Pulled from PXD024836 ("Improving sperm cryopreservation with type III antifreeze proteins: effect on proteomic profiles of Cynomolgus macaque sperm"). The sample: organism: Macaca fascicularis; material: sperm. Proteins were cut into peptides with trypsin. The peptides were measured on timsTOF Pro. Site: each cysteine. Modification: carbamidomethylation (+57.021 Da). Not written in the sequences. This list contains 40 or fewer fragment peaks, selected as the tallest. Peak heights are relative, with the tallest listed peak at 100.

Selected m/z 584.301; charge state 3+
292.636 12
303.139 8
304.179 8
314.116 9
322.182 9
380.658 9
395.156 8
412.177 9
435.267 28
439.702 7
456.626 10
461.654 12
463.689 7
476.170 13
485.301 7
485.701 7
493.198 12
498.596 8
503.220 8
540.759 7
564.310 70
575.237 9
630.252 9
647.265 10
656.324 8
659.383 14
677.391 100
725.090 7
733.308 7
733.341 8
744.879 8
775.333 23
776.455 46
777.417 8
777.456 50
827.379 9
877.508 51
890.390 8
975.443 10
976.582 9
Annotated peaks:
322.182	y2 +FR
435.267	y3 +L
564.310	y4 +E
677.391	y5 +L
776.455	y6 +V
877.508	y7 +T
976.582	y8 +V
476.170	b4
647.265	b5 +K(carb)
775.333	b6 +Q
975.443	b8 +VT
659.383	y5-H2O
630.252	b5-NH3
Call: MSQEK(carb)QVTVLELFR [90%]
Calculated monoisotopic mass: 1749.9084 Da | Explained intensity: 59% | Precursor neutral mass: 1749.881 Da | Stretches of unproven order: M1-E4, F13-R14